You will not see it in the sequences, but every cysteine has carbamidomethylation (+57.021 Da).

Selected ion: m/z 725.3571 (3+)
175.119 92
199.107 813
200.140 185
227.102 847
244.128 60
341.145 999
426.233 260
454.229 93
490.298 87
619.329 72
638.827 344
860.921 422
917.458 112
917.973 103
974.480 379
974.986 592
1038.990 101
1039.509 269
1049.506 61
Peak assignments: 341.145 is b3; 227.102 is b2; 199.107 is a2; 974.986 is y17(2+) isotope; 860.921 is y15(2+); 974.480 is y17(2+); 638.827 is y11(2+); 426.233 is a4; 917.458 is y16(2+); 454.229 is b4; 175.119 is y1; 490.298 is y4; 1049.506 is y9
Peptide call: PENISLEDARTEAEELTTR (secure, 99%)
PTMs: none
Monoisotopic mass: 2173.0499 Da
Precursor error: -0.2 ppm
Intensity explained: 87%
Bonds covered: 7 of 18
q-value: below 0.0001
Neutral mass: 2173.049 Da

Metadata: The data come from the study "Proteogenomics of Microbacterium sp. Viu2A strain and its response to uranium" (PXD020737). Organism: Microbacterium sp. Conditions of this sample: strain: Viu2A. The digesting enzyme was trypsin. Acquisition instrument: Q Exactive HF.